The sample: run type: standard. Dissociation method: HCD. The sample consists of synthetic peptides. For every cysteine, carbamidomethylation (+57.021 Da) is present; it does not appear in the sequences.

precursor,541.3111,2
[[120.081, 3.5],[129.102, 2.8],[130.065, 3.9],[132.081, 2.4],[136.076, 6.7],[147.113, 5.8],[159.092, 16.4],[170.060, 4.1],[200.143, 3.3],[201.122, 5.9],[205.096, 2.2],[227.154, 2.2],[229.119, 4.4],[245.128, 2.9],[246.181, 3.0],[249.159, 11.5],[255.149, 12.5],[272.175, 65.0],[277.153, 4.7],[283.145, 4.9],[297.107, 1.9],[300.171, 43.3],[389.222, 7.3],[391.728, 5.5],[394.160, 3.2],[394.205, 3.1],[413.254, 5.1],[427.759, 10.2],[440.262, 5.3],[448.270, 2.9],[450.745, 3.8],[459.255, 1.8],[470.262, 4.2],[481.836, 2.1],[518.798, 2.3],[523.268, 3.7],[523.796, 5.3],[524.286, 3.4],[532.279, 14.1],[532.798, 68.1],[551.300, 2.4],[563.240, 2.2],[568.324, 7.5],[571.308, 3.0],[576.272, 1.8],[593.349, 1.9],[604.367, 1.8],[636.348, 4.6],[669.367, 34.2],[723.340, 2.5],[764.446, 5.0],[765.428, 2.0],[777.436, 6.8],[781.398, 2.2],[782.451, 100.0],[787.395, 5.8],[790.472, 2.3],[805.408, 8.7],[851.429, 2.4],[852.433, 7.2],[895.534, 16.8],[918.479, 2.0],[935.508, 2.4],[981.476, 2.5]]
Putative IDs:
- WLLTQGHVK [confident]
Mods: none; Calculated mass: 1080.6080 Da; Precursor mass error: -0.3 ppm; Explained intensity: 67%; Bonds covered: 7 of 8; Order not fixed by the main ion series: G6-H7
Ions assigned: 129.102 = y1-18, 147.113 = y1, 159.092 = W immonium, 246.181 = y2, 272.175 = a2, 300.171 = b2, 391.728 = y7(2+), 413.254 = b3, 440.262 = y4, 448.270 = y8(2+), 459.255 = b8-18(2+), 532.798 = p-17(2+), 568.324 = y5, 669.367 = y6, 764.446 = y7-18, 765.428 = y7-17, 782.451 = y7, 895.534 = y8, 918.479 = b8-17, 935.508 = b8